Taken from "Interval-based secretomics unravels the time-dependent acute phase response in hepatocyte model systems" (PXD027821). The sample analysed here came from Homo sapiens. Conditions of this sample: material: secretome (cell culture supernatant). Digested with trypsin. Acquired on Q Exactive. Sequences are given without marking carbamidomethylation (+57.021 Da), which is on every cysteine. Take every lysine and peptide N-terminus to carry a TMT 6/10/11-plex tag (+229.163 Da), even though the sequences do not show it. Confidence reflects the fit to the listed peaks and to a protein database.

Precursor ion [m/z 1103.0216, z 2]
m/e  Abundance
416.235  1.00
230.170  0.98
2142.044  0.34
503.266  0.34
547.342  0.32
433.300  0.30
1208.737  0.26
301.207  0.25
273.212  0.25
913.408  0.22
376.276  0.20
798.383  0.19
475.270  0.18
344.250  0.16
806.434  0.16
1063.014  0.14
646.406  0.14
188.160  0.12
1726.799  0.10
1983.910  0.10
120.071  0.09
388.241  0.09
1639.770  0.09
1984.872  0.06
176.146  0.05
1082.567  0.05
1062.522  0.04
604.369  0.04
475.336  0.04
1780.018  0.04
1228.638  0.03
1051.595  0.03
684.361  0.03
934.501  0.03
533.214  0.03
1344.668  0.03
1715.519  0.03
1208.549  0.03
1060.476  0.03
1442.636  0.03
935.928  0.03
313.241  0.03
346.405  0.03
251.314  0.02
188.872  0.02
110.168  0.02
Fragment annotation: y1 376.276; y2 433.300; y3 547.342; y4 646.406; y5 806.434; y6 934.501; y8 1228.638; b1 301.207; b2 416.235; b3 503.266; b6-CH4SO 798.383; b7-CH4SO 913.408; b8-CH4SO 1060.476; a1 273.212; a2 388.241; a3 475.270; tag ion 230.170
Top candidate: ADSPM[+15.9949]DDFFQCVNGK
Confidence in the match: 99%
Mods: oxidation on M5; Formula: C89[13C]8H147N21[15N]2O31S2; Calculated mass: 2204.0284 Da; Explained intensity: 69%; Bond coverage: 10 of 14; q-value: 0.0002; Source protein: Complement factor I (CFI, P05156); Species: Homo sapiens; Observed mass: 2204.029 Da